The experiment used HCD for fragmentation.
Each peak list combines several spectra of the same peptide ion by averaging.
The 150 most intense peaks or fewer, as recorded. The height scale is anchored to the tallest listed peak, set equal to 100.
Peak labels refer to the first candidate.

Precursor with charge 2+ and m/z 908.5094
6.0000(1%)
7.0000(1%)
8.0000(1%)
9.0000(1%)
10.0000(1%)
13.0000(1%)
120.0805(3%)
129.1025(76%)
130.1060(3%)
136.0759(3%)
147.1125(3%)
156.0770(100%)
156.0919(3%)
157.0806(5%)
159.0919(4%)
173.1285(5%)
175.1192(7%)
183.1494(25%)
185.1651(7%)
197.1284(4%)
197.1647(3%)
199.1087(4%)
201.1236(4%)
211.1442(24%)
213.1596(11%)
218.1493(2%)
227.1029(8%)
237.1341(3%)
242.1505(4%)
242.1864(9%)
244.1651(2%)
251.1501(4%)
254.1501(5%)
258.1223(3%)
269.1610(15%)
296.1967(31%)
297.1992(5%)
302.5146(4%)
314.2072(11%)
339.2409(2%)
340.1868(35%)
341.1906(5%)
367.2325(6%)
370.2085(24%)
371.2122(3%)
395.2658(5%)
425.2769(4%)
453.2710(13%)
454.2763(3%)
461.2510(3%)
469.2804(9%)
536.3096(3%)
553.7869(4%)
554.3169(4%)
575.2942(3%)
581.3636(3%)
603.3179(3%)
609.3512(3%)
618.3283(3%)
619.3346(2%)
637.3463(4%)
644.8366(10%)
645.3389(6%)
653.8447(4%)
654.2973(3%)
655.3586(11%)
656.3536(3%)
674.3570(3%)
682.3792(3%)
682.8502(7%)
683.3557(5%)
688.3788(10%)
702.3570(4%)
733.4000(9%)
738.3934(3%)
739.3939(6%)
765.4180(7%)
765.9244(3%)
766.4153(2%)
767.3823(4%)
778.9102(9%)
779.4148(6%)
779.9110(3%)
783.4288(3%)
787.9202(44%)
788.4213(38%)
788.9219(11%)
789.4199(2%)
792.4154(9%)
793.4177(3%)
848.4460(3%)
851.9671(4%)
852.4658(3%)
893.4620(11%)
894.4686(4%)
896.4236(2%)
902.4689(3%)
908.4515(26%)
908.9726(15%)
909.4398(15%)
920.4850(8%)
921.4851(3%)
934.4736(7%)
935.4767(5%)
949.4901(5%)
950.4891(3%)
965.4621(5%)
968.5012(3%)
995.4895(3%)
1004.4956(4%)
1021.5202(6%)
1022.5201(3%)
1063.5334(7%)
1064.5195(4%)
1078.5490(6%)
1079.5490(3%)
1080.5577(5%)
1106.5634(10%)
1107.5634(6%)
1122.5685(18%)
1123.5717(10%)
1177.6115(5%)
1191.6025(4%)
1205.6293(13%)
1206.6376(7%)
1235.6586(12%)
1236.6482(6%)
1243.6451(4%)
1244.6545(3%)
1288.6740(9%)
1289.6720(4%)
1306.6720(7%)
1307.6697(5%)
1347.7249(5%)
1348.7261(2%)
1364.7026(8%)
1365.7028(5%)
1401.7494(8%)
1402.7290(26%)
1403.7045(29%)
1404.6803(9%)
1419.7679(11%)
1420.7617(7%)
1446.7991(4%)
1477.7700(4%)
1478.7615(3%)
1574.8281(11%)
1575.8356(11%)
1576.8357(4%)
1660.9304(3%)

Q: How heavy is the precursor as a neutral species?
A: Neutral mass = 2 × (m/z − 1.00728) = 1815.004 Da.

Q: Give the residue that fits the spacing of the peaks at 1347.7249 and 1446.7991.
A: Subtraction gives 99.0742, which matches the residue mass of valine (V) (99.0684).

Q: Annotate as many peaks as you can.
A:
* 156.08 = y1 +H
* 269.16 = y2 +L
* 370.21 = y3 +T
* 469.28 = y4 +V
* 655.36 = y5 +W
* 792.42 = y6 +H
* 893.46 = y7 +T
* 1021.52 = y8 +Q
* 1122.57 = y9 +T
* 1235.66 = y10 +L
* 618.33 = y10++
* 1364.70 = y11 +E
* 682.85 = y11++
* 1477.77 = y12 +L
* 739.39 = y12++
* 1574.83 = y13 +P
* 787.92 = y13++
* 851.97 = y14++ +K
* 242.19 = b2 +LK
* 339.24 = b3 +P
* 581.36 = b5 +LE
* 1347.72 = b11
* 1446.80 = b12 +V
* 1660.93 = b14 +TL
* 251.15 = y2-H2O
* 637.35 = y5-H2O
* 1004.50 = y8-NH3
* 778.91 = y13-H2O++
* 453.27 = b8-H2O++
* 765.42 = b13-H2O++
* 296.20 = internal VTL-H2O
* 314.21 = internal VTL
* 340.19 = internal PLE
* 554.32 = internal PLELT
* 682.38 = internal PLELTQ
* 159.09 = imm(W)
* 157.08 = y1 M+1
* 297.20 = internal VTL-H2O M+1
* 341.19 = internal PLE M+1
* 371.21 = y3 M+1
* 656.35 = y5 M+1
* 683.36 = y11++ M+1
* 765.92 = b13-H2O++ M+1
* 766.42 = b13-H2O++ M+2
* 779.41 = y13-H2O++ M+1
* 779.91 = y13-H2O++ M+2
* 788.42 = y13++ M+1
* 788.92 = y13++ M+2
* 789.42 = y13++ M+3
* 793.42 = y6 M+1
* 852.47 = y14++ M+1
* 894.47 = y7 M+1
* 1022.52 = y8 M+1
* 1123.57 = y9 M+1
* 1236.65 = y10 M+1
* 1348.73 = b11 M+1
* 1365.70 = y11 M+1
* 1478.76 = y12 M+1
* 1575.84 = y13 M+1
* 1576.84 = y13 M+2

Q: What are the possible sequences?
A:
1) LKPLELTQTHWVTLH (99%)

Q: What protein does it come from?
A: Transcriptional regulator SlyA (slyA, P0A8W2), residues 24 to 38.